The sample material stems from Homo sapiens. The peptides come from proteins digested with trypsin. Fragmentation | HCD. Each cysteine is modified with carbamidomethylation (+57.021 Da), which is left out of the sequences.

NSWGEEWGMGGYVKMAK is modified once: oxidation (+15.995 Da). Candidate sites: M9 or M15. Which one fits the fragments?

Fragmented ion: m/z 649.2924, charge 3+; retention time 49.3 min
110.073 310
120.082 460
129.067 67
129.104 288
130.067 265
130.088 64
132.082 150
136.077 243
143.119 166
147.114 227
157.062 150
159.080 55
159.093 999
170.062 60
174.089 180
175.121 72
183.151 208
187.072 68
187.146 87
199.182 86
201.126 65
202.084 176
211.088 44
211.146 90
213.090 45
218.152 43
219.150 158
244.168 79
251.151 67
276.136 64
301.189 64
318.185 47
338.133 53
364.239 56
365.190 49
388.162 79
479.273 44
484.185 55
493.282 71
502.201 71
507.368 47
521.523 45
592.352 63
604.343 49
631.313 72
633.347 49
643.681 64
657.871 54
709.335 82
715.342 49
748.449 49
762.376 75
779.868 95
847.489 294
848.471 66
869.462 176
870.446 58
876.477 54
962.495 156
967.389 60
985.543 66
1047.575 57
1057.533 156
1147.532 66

With the modification on M15 there is a fit to y4 at 493.282, y5 at 592.352 and y8 at 869.462; with it on M9 there is not. Modification site M15, peptide NSWGEEWGMGGYVKM[Oxidation]AK.

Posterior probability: 99%
Annotation:
y1	147.114
y2	218.152
y3	365.190
y4	493.282
y5	592.352
y8	869.462
y10	1057.533
y14++	779.868
b2	202.084
b3	388.162
y1-H2O	129.104
y1-NH3	130.088
y2-NH3	201.126
y3-CH4SO	301.189
a2	174.089
immonium Y	136.077
immonium W	159.093